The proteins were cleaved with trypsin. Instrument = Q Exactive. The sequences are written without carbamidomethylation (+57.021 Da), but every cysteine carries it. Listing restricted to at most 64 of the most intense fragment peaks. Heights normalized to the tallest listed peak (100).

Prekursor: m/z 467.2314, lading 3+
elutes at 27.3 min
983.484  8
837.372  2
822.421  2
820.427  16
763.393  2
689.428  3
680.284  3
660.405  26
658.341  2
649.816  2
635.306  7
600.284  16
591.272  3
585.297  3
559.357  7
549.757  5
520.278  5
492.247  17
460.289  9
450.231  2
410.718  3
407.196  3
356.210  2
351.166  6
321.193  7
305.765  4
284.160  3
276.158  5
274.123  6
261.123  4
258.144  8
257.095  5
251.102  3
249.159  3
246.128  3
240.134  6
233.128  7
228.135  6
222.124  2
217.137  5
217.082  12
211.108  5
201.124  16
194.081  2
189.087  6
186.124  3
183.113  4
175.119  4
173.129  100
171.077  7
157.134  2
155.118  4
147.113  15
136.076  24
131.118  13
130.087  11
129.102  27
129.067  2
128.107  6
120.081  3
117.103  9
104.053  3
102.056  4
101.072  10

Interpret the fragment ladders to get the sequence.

Precursor: m/z 467.2314; charge: 3+; neutral mass: 1398.672 Da.

Reading the y ions from the C-terminus, with water plus a proton (19.018) as the start:
y1 147.113: +128.095 = K
y2 276.158: +129.045 = E
y3 407.196: +131.038 = M
y4 520.278: +113.082 = L/I
y5 635.306: +115.028 = D
y6 763.393: +128.087 = K
y7 820.427: +57.034 = G
y8 983.484: +163.057 = Y
From the final y ion to the whole peptide (MH+): 416.20 = an unread stretch

So far the sequence reads <gap 416.20>YGKDLMEK, with masses in place of the unread parts. Each L may be isoleucine.

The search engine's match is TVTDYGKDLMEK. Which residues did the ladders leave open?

Gap 416.20 -> TVTD (416.191)
Total: 1398.670 Da calculated, 1398.672 Da from the precursor.

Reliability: confident, 99%
Annotation: {"102.056": "immonium E", "104.053": "immonium M", "129.102": "y1-H2O", "130.087": "y1-NH3", "136.076": "immonium Y", "147.113": "y1", "173.129": "a2", "183.113": "b2-H2O", "186.124": "int. GK", "189.087": "int. TD-CO", "201.124": "b2", "217.082": "int. TD", "258.144": "y2-H2O", "276.158": "y2", "284.160": "b3-H2O", "407.196": "y3", "410.718": "y7 2+", "492.247": "y8 2+", "520.278": "y4", "549.757": "y9 2+", "591.272": "y10-H2O 2+", "600.284": "y10 2+", "635.306": "y5", "649.816": "y11 2+", "763.393": "y6", "820.427": "y7", "983.484": "y8"}